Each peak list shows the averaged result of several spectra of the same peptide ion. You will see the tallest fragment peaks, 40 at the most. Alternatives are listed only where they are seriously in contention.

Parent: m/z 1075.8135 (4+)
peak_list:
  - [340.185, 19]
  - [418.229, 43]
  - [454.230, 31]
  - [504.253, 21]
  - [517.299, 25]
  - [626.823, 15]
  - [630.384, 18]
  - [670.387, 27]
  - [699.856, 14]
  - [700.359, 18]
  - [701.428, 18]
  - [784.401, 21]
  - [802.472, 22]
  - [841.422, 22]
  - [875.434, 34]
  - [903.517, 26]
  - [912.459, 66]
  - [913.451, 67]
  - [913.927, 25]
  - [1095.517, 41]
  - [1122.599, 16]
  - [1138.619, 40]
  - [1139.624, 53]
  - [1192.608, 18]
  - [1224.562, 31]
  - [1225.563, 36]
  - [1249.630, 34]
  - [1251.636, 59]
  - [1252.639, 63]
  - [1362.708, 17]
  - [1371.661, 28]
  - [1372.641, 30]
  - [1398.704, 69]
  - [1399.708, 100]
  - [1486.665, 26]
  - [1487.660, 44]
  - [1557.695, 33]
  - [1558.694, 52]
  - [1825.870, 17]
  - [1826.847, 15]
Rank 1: VSYGTIVN[Deamidated]VRPVQIQGGDDSNVIGAIGGAVLGGFLGNTVGGGTGR
Chance of being right: 0.30
Other candidates: VSYGTIVNVRPVQIQGGDDSN[Deamidated]VIGAIGGAVLGGFLGNTVGGGTGR 0.30
Assigned peaks for the leading candidate:
y14: 1249.630
y10: 875.434
y6: 504.253
y13: 1192.608
y15: 1362.708

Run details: The material is from Escherichia coli. Fragmentation = HCD.